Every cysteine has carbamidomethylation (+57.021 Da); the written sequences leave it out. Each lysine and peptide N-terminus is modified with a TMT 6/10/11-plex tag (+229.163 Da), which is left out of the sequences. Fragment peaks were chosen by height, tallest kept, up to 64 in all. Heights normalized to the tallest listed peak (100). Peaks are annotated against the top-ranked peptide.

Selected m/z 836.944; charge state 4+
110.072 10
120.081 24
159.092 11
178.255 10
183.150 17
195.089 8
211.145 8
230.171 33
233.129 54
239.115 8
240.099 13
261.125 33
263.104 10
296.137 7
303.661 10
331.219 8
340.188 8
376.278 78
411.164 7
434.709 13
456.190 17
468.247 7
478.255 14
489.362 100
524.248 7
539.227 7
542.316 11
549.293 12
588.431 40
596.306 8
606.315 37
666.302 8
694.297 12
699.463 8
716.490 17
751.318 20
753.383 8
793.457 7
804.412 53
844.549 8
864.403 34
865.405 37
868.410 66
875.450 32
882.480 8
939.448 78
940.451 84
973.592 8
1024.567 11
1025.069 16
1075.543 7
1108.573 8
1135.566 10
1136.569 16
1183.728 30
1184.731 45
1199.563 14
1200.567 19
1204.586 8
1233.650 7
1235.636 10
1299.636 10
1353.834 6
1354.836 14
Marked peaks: 110.072 immonium H, 120.081 immonium F, 159.092 immonium W, 183.150 int LP-CO, 195.089 int HG, 211.145 int LP, 230.171 tag ion, 233.129 int PY-CO, 239.115 int TH, 261.125 int PY, 263.104 int FD, 296.137 int THG, 331.219 b1, 340.188 int PIE, 376.278 y1, 411.164 int DTHG, 456.190 int PGWD, 468.247 int PIEQ, 478.255 b2, 489.362 y2, 542.316 b4-CH4SO, 549.293 b3, 588.431 y3, 596.306 int PIEQQ, 606.315 b4, 694.297 int PGWDTH, 699.463 y4-NH3, 716.490 y4, 753.383 b5, 804.412 b6-CH4SO, 844.549 y5, 868.410 b6, 875.450 b7-CH4SO, 939.448 b7, 940.451 b7 isotope, 973.592 y6, 1135.566 b9-CH4SO, 1183.728 y8, 1199.563 b9, 1200.567 b9 isotope, 1353.834 y10
Shortlist:
* TM[Oxidation]AGFDAPYVPGWDTHGLPIEQQVIK (0.99)
Elemental formula: C148[13C]8H236N34[15N]2O43S; Calculated monoisotopic mass: 3343.7317 Da; Matched intensity: 76%; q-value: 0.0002; Measured neutral mass: 3343.747 Da; Order not fixed by the main ion series: P8-Y9, V10-H16, G17-L18, P19-I20

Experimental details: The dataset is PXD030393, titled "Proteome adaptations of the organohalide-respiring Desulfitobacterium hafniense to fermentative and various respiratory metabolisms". Biological source: Desulfitobacterium hafniense DCB-2. The sample: strain: DCB-2; material: cells; extract: OFF-Gel peptide fraction; fraction: 02. The digest was prepared with trypsin. Data were collected with HCD fragmentation on Orbitrap Fusion Lumos.